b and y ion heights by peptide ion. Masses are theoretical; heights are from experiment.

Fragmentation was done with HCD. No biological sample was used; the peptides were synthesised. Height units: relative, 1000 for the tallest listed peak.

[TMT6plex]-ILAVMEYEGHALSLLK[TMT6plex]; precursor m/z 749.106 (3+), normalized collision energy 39
343.254;440(b1) 376.276;890(y1)
456.338;370(b2) 489.360;670(y2)
505.832;40(y7 2+) 527.375;770(b3)
534.342;20(y8 2+) 602.444;370(y3)
626.444;1000(b4) 680.395;20(y10 2+)
686.860;260(b10 2+) 689.476;940(y4)
722.379;190(b11 2+) 757.484;560(b5)
778.921;40(b12 2+) 802.560;760(y5)
810.437;10(y12 2+) 873.597;620(y6)
886.527;990(b6) 1010.656;50(y7)
1049.590;290(b7) 1067.677;70(y8)
1178.633;350(b8) 1196.720;40(y9)
1235.654;600(b9) 1359.783;20(y10)
1488.826;10(y11)

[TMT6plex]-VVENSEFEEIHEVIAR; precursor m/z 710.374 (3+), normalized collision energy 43
175.119;870(y1) 246.156;230(y2)
329.239;1000(b1) 359.240;260(y3)
362.709;610(y6 2+) 419.251;30(y7 2+)
428.307;880(b2) 458.309;760(y4)
557.350;850(b3) 587.351;790(y5)
671.393;670(b4) 724.410;720(y6)
758.425;420(b5) 771.885;10(b11 2+)
836.407;10(b12 2+) 837.494;220(y7)
887.467;710(b6) 966.537;170(y8)
1034.536;110(b7) 1095.579;120(y9)
1163.578;110(b8) 1242.648;70(y10)
1292.621;90(b9) 1405.705;20(b10)

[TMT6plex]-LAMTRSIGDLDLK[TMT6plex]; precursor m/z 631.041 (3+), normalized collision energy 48
343.254;830(b1) 376.276;1000(y1)
401.744;200(b5 2+) 414.291;970(b2)
445.260;40(b6 2+) 489.360;900(y2)
501.802;30(b7 2+) 530.313;50(b8 2+)
545.332;560(b3) 587.826;280(b9 2+)
604.387;220(y3) 623.372;10(y9 2+)
644.368;40(b10 2+) 646.380;230(b4)
701.882;120(b11 2+) 717.471;120(y4)
774.935;20(y12 2+) 802.481;20(b5)
889.513;110(b6) 1089.635;30(y8)
1174.645;100(b9) 1402.756;20(b11)

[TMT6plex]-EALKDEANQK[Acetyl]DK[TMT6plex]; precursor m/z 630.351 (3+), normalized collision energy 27
331.208;90(y3 2+) 376.276;510(y1)
393.732;30(b5 2+) 395.237;230(y4 2+)
452.258;210(y5 2+) 458.253;70(b6 2+)
487.777;90(y6 2+) 491.303;1000(y2)
493.771;80(b7 2+) 550.793;70(b8 2+)
614.822;160(b9 2+) 661.408;760(y3)
671.429;100(b4) 699.875;160(b10 2+)
786.456;110(b5) 789.467;290(y4)
903.510;100(y5) 915.498;130(b6)
974.547;70(y6) 986.536;160(b7)
1100.578;80(b8) 1103.589;40(y7)
1228.637;50(b9)

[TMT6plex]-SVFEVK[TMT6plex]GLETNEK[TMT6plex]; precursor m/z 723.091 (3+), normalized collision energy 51
317.202;1000(b1) 376.276;350(y1)
416.271;630(b2) 505.318;130(y2)
563.339;480(b3) 574.858;40(b6 2+)
603.368;20(b7 2+) 619.361;100(y3)
692.382;790(b4) 720.409;120(y4)
724.432;20(b9 2+) 791.450;170(b5)
849.452;50(y5) 962.536;20(y6)
1019.557;70(y7)

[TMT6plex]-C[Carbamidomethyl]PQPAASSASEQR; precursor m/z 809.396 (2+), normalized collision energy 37
175.119;180(y1) 303.178;340(y2)
390.201;1000(b1) 487.254;30(b2)
502.244;40(y10 2+) 590.289;40(y5)
615.312;360(b3) 677.321;30(y6)
764.353;70(y7) 783.402;80(b5)
835.390;60(y8) 854.439;110(b6)
906.428;70(y9) 941.471;40(b7)
1003.480;630(y10) 1028.503;40(b8)
1099.540;40(b9) 1186.572;30(b10)
1228.592;990(y12) 1315.615;40(b11)
1443.674;60(b12)

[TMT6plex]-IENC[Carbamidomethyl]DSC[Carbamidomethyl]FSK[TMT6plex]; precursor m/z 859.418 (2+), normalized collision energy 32
343.254;650(b1) 376.276;440(y1)
463.308;370(y2) 472.297;570(b2)
586.340;280(b3) 610.376;260(y3)
746.370;100(b4) 770.407;180(y4)
857.439;960(y5) 861.397;1000(b5)
948.429;120(b6) 972.466;220(y6)
1108.460;170(b7) 1132.496;250(y7)
1246.539;370(y8) 1255.528;160(b8)
1342.561;130(b9) 1375.582;530(y9)

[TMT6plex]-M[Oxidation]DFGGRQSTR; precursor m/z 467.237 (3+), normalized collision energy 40
175.119;195(y1) 276.167;39(y2)
352.694;13(y6 2+) 363.199;91(y3)
381.204;39(y7 2+) 454.738;1000(y8 2+)
491.257;91(y4) 492.233;78(b2)
512.252;91(y9 2+)

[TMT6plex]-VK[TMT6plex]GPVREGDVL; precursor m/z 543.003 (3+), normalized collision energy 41
132.102;750(y1) 231.170;417(y2)
329.239;500(b1) 343.752;500(b2 2+)
372.263;667(b3 2+) 470.323;917(b5 2+)
649.885;750(y10 2+) 698.919;1000(b9 2+)
748.453;167(b10 2+) 884.484;167(y8)
941.505;250(y9)

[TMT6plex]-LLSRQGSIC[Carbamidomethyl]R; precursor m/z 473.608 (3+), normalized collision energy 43
168.078;10(y2 2+) 175.119;1000(y1)
224.620;10(y3 2+) 268.136;20(y4 2+)
335.150;200(y2) 343.254;530(b1)
350.239;130(b4 2+) 414.269;30(b5 2+)
438.727;20(y7 2+) 442.779;60(b6 2+)
448.234;90(y3) 456.338;270(b2)
482.243;30(y8 2+) 486.295;220(b7 2+)
535.266;80(y4) 538.785;70(y9 2+)
542.837;40(b8 2+) 543.370;100(b3)
592.287;220(y5) 699.471;20(b4)
720.346;100(y6) 971.584;10(b7)

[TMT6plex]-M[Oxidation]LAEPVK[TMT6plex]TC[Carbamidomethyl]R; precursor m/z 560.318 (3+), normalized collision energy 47
175.119;760(y1) 335.150;190(y2)
377.206;220(b1) 397.231;30(y4 2+)
436.197;160(y3) 446.765;20(y5 2+)
490.290;140(b2) 495.292;1000(y6 2+)
559.813;110(y7 2+) 561.327;70(b3)
595.332;280(y8 2+) 651.874;140(y9 2+)
690.369;70(b4) 793.455;60(y4)
892.524;30(y5) 989.576;250(y6)
1118.619;40(y7) 1189.656;70(y8)

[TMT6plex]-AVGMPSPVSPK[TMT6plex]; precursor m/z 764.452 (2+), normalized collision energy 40
301.207;680(b1) 376.276;320(y1)
378.744;10(y5 2+) 400.276;380(b2)
457.297;950(b3) 473.328;1000(y2)
560.361;720(y3) 588.338;540(b4)
659.429;30(y4) 685.390;30(b5)
756.482;250(y5) 772.422;160(b6)
843.514;50(y6) 940.567;210(y7)
968.544;50(b8) 1055.576;30(b9)
1071.607;10(y8) 1128.628;30(y9)

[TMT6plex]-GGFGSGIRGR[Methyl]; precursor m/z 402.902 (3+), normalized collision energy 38
189.135;730(y1) 201.632;50(y3 2+)
246.156;570(y2) 286.685;150(y5 2+)
287.192;280(b1) 330.201;120(y6 2+)
344.213;1000(b2) 358.712;190(y7 2+)
402.257;320(y3) 432.246;80(y8 2+)
460.757;170(y9 2+) 481.274;120(b8 2+)
491.282;630(b3) 548.303;690(b4)
635.335;220(b5) 692.357;460(b6)
716.416;80(y7)

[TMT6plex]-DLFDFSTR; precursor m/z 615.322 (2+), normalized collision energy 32
175.119;230(y1) 276.167;20(y2)
345.197;180(b1) 363.199;20(y3)
458.281;100(b2) 510.267;930(y4)
605.350;90(b3) 625.294;40(y5)
720.377;1000(b4) 772.362;70(y6)
867.445;140(b5) 885.446;200(y7)
954.477;120(b6) 1055.525;70(b7)